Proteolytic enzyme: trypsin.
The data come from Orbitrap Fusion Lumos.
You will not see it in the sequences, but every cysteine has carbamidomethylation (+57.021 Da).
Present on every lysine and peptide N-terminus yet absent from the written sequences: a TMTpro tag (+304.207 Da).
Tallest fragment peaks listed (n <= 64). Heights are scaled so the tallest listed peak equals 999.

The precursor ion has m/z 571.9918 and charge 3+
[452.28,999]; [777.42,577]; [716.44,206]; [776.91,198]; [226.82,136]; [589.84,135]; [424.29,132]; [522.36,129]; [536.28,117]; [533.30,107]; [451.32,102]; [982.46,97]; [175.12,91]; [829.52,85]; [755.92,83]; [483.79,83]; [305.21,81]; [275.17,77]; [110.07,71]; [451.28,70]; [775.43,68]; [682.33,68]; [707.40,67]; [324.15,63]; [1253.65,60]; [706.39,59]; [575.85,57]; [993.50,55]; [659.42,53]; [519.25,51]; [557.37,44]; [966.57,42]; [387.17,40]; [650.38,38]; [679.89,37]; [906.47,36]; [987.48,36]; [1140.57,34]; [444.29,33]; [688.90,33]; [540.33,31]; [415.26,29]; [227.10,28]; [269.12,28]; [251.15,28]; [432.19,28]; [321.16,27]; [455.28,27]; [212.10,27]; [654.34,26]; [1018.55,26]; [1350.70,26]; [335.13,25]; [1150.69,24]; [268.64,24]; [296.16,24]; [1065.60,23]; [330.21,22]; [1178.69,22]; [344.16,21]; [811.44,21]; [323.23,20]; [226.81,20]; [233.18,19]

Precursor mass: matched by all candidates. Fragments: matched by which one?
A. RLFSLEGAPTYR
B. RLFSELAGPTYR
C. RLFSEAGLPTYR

Best fit: C
The b and y ion matches total 10 for A, 11 for B and 13 for C.

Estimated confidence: confident
Peak assignments:
y1: 175.12
y4: 536.28
y4++: 268.64
y6: 706.39
y8: 906.47
y9: 993.50
y10: 1140.57
y11: 1253.65
b7: 1065.60
b7++: 533.30
b8: 1178.69
b8++: 589.84
b10++: 688.90
y2-NH3: 321.16
y4-NH3: 519.25
b2-NH3: 557.37
b10-H2O++: 679.89
a8: 1150.69
intact tag: 305.21
Probably co-isolated: FPPEPNGYLHLGHAK (4+, m/z 572.07): y1 451.32, y2 522.36, y3 659.42, y4 716.44, b4 775.43, y5 829.52, y6 966.57